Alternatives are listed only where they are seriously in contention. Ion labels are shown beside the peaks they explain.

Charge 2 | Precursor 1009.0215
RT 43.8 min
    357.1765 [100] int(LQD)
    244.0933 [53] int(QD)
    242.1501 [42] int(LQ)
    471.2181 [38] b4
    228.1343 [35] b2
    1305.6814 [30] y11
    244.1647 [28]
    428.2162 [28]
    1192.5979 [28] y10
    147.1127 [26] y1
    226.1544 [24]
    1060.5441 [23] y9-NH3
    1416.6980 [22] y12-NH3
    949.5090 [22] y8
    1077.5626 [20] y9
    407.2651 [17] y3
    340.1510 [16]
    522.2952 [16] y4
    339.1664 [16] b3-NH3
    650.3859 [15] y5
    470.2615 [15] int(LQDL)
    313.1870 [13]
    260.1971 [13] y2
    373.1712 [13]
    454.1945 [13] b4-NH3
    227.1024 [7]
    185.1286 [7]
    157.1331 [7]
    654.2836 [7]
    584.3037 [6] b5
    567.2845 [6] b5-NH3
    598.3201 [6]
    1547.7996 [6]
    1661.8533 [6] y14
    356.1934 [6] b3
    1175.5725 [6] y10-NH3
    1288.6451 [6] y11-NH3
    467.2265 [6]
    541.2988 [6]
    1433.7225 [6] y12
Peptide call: [Carbamyl]-ALQDLQLDQGNQKDFIK
Confidence: near certain, 99%
Modifications: carbamylation on the N-terminus
Error: +0.4 ppm
Backbone bonds with an ion: 13 of 16
Neutral mass: 2016.028 Da
Order taken from the database: A1-L2, G10-Q12

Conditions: Biological source: Homo sapiens. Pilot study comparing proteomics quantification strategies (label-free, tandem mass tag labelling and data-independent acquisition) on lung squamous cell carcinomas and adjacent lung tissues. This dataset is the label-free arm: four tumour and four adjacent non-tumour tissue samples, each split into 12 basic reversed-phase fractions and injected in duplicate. The protein sample was treated with trypsin for digestion. The data were collected using HCD fragmentation.